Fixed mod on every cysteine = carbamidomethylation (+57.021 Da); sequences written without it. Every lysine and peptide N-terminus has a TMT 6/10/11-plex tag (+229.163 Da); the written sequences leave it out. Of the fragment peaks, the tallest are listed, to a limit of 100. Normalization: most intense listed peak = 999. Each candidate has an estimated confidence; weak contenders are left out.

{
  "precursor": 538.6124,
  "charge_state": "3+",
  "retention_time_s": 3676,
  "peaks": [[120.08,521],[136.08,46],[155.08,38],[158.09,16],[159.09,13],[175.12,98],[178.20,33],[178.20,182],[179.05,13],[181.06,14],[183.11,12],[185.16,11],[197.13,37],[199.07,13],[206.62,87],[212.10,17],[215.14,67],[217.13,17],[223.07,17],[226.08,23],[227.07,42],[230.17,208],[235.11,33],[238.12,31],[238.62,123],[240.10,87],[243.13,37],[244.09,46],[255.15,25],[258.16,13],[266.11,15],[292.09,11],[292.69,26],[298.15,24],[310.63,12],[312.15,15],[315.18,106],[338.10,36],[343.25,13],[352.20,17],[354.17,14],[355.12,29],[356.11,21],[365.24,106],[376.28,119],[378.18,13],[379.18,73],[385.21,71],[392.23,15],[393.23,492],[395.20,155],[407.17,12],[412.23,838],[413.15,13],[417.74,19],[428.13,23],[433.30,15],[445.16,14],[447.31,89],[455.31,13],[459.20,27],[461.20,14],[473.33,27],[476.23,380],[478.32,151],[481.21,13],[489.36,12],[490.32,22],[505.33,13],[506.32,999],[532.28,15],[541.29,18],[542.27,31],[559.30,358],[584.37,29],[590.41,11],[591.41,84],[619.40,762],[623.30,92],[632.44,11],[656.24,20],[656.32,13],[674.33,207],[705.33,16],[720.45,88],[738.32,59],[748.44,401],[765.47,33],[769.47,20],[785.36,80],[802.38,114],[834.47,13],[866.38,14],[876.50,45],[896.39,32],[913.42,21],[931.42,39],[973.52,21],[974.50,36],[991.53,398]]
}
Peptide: YLLEQDFPGM(ox)R, 0.99
PTMs: oxidation on M10 | Share of listed intensity explained: 79% | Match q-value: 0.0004 | Neutral mass: 1612.815 Da
Peak labels:
ion	m/z
b2	506.32
y4-CH4SO	412.23
b3	619.40
immonium F	120.08
b1	393.23
b4	748.44
b6	991.53
y4	476.23
y5-CH4SO	559.30
intact tag	230.17
y6-CH4SO	674.33
a2	478.32
y4²⁺	238.62
y7-CH4SO	802.38
a1	365.24
y3-CH4SO	315.18
y1	175.12
y5	623.30
a4	720.45
y4-CH4SO²⁺	206.62
a3	591.41
y3	379.18
internal LE-CO	215.14
y6	738.32
immonium Y	136.08
internal QD	244.09
b5	876.50
y8-CH4SO	931.42
internal PG	155.08
internal LE	243.13
b6-NH3	974.50
y4-NH3	459.20
b6-H2O	973.52
y1-NH3	158.09
y5²⁺	312.15
y7	866.38
y2-CH4SO	258.16

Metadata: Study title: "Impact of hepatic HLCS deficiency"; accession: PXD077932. Sample: Mus musculus. Sample details: run type: fraction series; material: liver; genotype: Hlcs floxed; time: 24 h fasted; tmt mix: eGFP-injected control and iCre-injected Hlcs liver knockout; fraction: 3. The peptides result from digestion with trypsin. These are HCD spectra acquired on Orbitrap Fusion Lumos.